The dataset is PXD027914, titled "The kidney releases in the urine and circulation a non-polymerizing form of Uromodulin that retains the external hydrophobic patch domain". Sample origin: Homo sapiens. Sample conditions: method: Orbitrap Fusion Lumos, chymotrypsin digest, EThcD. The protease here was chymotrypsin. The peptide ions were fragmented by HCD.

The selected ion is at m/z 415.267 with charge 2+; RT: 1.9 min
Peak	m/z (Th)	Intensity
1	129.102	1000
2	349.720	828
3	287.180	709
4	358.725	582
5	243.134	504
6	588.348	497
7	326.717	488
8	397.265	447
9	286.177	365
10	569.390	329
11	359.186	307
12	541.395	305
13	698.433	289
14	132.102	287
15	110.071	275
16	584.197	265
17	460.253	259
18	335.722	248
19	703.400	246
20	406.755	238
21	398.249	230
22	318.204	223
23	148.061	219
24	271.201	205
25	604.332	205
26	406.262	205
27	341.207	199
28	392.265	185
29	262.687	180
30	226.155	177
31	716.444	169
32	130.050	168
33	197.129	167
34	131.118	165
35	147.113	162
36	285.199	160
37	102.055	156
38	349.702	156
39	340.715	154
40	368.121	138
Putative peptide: KRKGVEL (90%)
PTMs: none; Calculated monoisotopic mass: 828.5181 Da; Matched intensity: 29%; Bond coverage: 2 of 6; Order taken from the database: K1-V5
Fragment ions:
102.055 → imm E
132.102 → y1
243.134 → y2-H2O
340.715 → b6-H2O^2
341.207 → b6-NH3^2
349.720 → b6^2
406.262 → p-H2O^2
406.755 → p-NH3^2
541.395 → a5
569.390 → b5
698.433 → b6